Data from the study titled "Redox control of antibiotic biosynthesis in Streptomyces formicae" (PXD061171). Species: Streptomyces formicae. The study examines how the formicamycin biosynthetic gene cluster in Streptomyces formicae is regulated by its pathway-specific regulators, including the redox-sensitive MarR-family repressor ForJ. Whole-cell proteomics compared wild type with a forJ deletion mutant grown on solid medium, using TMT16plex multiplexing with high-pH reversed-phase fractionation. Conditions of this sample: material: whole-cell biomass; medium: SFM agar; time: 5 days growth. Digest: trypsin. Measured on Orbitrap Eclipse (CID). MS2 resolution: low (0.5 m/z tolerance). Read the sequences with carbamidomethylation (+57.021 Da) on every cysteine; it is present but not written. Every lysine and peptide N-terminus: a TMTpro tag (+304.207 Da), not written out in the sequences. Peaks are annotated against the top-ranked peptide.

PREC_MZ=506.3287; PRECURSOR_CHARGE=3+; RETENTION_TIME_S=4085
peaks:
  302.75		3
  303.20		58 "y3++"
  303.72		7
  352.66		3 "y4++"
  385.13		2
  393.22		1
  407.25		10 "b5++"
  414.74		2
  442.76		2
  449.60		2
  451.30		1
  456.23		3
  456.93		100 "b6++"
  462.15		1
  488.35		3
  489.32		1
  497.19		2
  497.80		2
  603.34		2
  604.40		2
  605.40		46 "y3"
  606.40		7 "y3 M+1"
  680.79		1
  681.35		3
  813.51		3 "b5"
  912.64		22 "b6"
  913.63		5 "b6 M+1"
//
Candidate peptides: {"GLQPLVPGK": "very strong, 99%"}
Mods: only the fixed ones
Theoretical neutral mass: 1515.9634 Da
Error: +0.6 ppm
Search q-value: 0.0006
Neutral mass: 1515.964 Da